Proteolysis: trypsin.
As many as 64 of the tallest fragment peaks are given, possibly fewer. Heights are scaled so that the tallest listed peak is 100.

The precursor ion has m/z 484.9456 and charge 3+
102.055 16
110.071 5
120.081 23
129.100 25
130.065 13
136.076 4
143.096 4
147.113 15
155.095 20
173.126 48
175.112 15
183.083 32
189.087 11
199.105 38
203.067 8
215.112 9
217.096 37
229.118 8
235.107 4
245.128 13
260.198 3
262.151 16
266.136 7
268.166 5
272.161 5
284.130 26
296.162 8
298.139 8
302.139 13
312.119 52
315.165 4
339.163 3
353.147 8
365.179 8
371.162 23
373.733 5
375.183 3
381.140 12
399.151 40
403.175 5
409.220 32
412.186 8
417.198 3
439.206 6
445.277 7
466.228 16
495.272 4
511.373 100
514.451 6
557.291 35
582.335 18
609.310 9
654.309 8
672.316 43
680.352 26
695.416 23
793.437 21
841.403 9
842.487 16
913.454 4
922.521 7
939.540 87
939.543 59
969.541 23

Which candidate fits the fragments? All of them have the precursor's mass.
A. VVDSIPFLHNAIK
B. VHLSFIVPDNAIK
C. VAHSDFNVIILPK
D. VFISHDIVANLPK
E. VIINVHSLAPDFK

Answer A: VVDSIPFLHNAIK.

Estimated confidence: very high, 99%
Interpreted peaks:
ion	m/z
Imm-H	110.071
Imm-F	120.081
y1-H2O	129.100
y1	147.113
y2	260.198
b3-H2O	296.162
y4	445.277
y5	582.335
y6	695.416
y7	842.487
y8-NH3	922.521
y8	939.540